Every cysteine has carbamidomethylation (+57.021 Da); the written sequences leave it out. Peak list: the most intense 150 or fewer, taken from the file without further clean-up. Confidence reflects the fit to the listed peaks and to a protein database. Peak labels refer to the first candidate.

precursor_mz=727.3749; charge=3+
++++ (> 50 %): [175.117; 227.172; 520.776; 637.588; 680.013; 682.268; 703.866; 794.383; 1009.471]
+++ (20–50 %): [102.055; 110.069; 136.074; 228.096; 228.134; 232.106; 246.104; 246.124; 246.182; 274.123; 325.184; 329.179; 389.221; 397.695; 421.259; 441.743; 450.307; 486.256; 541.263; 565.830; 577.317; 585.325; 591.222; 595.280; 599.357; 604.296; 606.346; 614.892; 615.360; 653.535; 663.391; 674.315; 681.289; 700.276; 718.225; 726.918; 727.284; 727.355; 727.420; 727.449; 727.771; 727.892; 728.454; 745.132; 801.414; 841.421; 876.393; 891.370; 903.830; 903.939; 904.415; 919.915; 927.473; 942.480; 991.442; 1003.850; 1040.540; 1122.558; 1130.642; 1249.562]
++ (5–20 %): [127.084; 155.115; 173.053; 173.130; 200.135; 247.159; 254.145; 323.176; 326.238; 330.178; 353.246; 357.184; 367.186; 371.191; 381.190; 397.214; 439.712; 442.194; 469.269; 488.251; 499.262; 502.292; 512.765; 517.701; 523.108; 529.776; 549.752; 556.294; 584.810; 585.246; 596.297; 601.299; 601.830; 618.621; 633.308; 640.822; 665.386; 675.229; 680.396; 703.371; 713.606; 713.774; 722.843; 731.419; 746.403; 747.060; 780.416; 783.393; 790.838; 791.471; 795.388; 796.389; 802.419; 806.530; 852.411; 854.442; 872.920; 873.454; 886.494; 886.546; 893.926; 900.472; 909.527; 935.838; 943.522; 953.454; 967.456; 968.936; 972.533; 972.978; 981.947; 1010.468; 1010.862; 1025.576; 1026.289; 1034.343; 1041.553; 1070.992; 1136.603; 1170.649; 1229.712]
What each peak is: 175.117: y1, 794.383: y6, 397.695: y6++, 1009.471: y9, 1122.558: y10, 640.822: y12++, 274.123: b2, 599.357: b5, 801.414: b7, 596.297: y11-H2O++, 1040.540: b10-H2O, 246.124: a2, 228.134: internal LGG, 329.179: internal ASLG, 136.074: imm Y, 795.388: y6 M+1, 802.419: b7 M+1, 1010.468: y9 M+1
Plausible peptides:
#1 CLLLVDSVASLGGTPLYMDR [fairly high, 90%]
PTMs: only the fixed ones | Elemental formula: C95H158N24O30S2 | Precursor error: +0.5 ppm | Matched intensity: 19% | Backbone bonds with an ion: 8 of 19 | From protein: Alanine--glyoxylate aminotransferase (AGXT, P21549) | Taxon: Homo sapiens | Observed mass: 2179.103 Da | Order not fixed by the main ion series: C1-L2, L3-V5, D6-S7, A9-S10, G12-T14, P15-D19

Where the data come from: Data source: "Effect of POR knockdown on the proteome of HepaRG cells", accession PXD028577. Biological source: Homo sapiens. Sample details: strain: HepaRG; material: differentiated HepaRG cells; genotype: vector control. Peptides were produced with trypsin as the protease. Analysis was carried out on 6550 iFunnel Q-TOF LC/MS.